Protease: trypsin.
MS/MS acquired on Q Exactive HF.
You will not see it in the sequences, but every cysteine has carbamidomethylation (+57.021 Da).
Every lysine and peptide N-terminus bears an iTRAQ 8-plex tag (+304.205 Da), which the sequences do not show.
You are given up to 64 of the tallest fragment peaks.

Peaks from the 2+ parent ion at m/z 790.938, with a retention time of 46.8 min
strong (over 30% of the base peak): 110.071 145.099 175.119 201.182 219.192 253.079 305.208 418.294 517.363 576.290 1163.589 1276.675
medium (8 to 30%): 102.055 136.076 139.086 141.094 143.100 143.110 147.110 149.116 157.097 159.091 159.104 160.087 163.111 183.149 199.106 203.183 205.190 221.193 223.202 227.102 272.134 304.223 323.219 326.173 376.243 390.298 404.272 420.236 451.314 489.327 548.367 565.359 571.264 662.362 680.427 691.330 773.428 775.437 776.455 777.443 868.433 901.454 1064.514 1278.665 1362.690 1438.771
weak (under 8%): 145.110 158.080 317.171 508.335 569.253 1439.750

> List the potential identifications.
LVYPIDMGVNR
Probability correct: 0.99

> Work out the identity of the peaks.
175.119: y1, 576.290: y5, 901.454: y8, 1064.514: y9, 1163.589: y10, 418.294: b1, 517.363: b2, 680.427: b3, 272.134: y2-NH3, 390.298: a1, 326.173: internal-PID, 136.076: immonium Y

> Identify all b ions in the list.
b1, b2 and b3.

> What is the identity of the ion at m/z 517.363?
What appears at m/z 517.363 is b2, namely the first 2 residues (LV), charge 1+.